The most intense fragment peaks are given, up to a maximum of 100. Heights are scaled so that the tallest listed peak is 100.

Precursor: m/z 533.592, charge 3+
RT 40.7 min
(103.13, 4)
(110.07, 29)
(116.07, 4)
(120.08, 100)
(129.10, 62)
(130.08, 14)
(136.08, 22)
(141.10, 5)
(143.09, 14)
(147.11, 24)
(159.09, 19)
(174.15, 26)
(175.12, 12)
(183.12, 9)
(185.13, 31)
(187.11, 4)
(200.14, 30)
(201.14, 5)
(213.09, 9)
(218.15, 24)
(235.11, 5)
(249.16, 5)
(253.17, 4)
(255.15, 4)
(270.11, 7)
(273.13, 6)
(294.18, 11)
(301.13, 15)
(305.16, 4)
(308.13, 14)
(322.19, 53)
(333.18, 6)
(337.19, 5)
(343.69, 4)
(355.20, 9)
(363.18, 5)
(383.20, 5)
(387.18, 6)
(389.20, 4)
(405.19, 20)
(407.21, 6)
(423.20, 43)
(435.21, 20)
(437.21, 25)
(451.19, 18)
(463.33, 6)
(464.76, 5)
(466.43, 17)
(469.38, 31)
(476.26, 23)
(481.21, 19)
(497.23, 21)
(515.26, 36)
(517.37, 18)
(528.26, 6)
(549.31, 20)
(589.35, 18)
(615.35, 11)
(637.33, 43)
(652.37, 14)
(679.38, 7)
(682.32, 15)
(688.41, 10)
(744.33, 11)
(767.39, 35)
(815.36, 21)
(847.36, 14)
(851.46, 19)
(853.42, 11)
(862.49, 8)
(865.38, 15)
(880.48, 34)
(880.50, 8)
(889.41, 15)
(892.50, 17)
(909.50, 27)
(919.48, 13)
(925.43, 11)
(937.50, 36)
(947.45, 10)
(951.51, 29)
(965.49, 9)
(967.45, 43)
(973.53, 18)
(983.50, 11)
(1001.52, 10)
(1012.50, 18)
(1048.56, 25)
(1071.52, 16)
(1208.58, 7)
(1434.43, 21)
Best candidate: NLYHSEAFSIN[+0.9840]FR
How sure: firm
Alternative assignments: -
Modifications: deamidation on N11
Molecular formula: C73H103N19O22
Monoisotopic mass: 1597.7525 Da
Bonds covered: 8 of 12
Precursor neutral mass: 1597.754 Da
Stretches of unproven order: N1-Y3, S5-E6, S9-I10
Peak annotations: 110.07: H immonium, 120.08: F immonium, 136.08: Y immonium, 175.12: y1, 200.14: a2, 305.16: y2-NH3, 322.19: y2, 437.21: y3, 528.26: b4, 637.33: y5, 744.33: b6, 815.36: b7, 967.45: y8-NH3, 1071.52: y9, 1208.58: y10

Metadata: Digestion of the proteins employed trypsin.